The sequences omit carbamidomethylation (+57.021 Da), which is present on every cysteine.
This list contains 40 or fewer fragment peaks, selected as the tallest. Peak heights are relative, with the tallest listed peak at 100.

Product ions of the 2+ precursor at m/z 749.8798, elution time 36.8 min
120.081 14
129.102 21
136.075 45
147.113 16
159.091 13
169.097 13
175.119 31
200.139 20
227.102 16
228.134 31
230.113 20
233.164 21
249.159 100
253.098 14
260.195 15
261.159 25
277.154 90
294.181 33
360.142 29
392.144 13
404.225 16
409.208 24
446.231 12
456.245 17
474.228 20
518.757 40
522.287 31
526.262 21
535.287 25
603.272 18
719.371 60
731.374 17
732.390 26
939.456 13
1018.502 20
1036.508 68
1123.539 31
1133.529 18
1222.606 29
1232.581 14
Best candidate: YIVSPGYPSPYQK
Certainty: secure
PTMs: none; Molecular formula: C72H103N15O20; Theoretical neutral mass: 1497.7504 Da; Backbone bonds with an ion: 7 of 12; Protein: Cubilin (PSYICH_LOCUS4490, A0A9P0G9V9); Position in protein: 3000-3012; Species: Psylliodes chrysocephalus; Precursor neutral mass: 1497.745 Da
Peaks accounted for:
* 147.113 = y1
* 535.287 = y4
* 719.371 = y6
* 939.456 = y8
* 1036.508 = y9
* 518.757 = y9^2
* 1123.539 = y10
* 1222.606 = y11
* 277.154 = b2
* 129.102 = y1-H2O
* 1018.502 = y9-H2O
* 249.159 = a2
* 136.075 = imm(Y)

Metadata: Taxonomy: Psylliodes chrysocephalus. Recorded for this sample: material: whole body, adult females (pool of 4). Protein digestion was performed with trypsin. Run on Q Exactive, fragmented with HCD.